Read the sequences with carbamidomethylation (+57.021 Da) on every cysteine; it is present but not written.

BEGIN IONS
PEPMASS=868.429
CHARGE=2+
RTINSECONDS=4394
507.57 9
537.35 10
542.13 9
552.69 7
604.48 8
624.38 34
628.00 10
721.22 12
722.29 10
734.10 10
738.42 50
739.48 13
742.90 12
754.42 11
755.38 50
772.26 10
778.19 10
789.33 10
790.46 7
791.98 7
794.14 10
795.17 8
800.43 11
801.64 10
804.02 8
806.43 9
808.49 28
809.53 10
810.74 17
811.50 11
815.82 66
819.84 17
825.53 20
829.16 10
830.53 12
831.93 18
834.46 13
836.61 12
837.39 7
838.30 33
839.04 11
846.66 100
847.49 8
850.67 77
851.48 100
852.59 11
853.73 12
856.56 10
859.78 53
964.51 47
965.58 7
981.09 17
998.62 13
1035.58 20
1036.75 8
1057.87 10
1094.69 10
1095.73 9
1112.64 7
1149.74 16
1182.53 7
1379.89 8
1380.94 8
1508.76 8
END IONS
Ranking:
  QVETENAILNSDFQK (confidence 99%)
Modified residues: none | Calculated monoisotopic mass: 1734.8424 Da | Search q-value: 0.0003 | Source protein: tRNA nuclease WapA (wapA, Q07833) | Protein positions: 125-139 | Species: Bacillus subtilis | Neutral mass: 1734.843 Da | Order not fixed by the main ion series: Q1-V2, T4-E5, D12-K15
Ion assignments:
- y4, 537.35
- y5, 624.38
- y6, 738.42
- y7, 851.48
- y8, 964.51
- y9, 1035.58
- y10, 1149.74
- y12, 1379.89
- y13, 1508.76
- b9, 998.62
- b10, 1112.64
- y7-17, 834.46
- b7-18, 754.42
- b10-18, 1094.69
- b11-17, 1182.53
- precursor-18^2, 859.78
- y6 13C, 739.48
- y7 13C, 852.59
- y8 13C, 965.58
- y9 13C, 1036.75
- y12 13C, 1380.94

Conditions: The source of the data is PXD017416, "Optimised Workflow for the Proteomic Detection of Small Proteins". Material from Bacillus subtilis subsp. subtilis str. 168 was analysed. Experimental condition: strain: 168 trp+; material: cells; extract: Lys-C digest; method: LTQ Orbitrap Elite, CID. Fragmentation method: CID. Expect fragment mass errors of up to 0.5 m/z.